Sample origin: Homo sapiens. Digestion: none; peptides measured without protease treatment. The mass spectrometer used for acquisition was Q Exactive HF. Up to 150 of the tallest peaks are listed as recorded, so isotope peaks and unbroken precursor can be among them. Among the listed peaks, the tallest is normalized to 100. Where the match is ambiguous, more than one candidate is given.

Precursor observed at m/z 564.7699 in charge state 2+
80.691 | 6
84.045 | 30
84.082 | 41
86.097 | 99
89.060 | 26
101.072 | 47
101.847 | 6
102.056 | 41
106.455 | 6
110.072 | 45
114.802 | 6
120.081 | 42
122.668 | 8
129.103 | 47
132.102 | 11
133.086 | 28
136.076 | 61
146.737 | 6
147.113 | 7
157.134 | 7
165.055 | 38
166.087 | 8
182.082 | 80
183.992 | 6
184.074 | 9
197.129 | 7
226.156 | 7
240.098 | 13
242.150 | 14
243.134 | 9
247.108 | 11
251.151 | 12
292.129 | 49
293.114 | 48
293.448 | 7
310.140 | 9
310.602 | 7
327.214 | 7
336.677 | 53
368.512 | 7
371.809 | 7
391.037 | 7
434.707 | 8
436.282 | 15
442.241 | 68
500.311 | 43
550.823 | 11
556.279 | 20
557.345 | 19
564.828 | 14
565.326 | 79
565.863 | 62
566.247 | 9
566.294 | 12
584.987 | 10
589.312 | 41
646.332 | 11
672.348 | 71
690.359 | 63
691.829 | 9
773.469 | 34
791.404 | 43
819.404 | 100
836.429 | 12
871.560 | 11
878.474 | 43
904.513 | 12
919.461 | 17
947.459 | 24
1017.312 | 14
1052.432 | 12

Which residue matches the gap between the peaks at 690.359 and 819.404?
The two peaks differ by 129.045; this matches glutamate (E), residue mass 129.043.

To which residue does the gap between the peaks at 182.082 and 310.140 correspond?
Observed 128.058, residue mass 128.059, matched to glutamine (Q).

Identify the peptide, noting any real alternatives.
RVADFTEQY - 0.99

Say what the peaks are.
| m/z | ion |
|---|---|
| 182.082 | y1 |
| 310.140 | y2 |
| 327.214 | b3 |
| 442.241 | b4 |
| 589.312 | b5 |
| 690.359 | b6 |
| 819.404 | b7 |
| 947.459 | b8 |
| 292.129 | y2-H2O |
| 293.114 | y2-NH3 |
| 672.348 | b6-H2O |
| 336.677 | b6-H2O++ |
| 791.404 | a7 |
| 919.461 | a8 |
| 84.045 | imm. E-H2O |
| 101.072 | imm. Q |
| 102.056 | imm. E |
| 120.081 | imm. F |
| 136.076 | imm. Y |

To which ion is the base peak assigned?
That peak, m/z 819.404, is b7: the first 7 residues (RVADFTE), charge 1+.

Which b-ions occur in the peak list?
b3, b4, b5, b6, b7 and b8.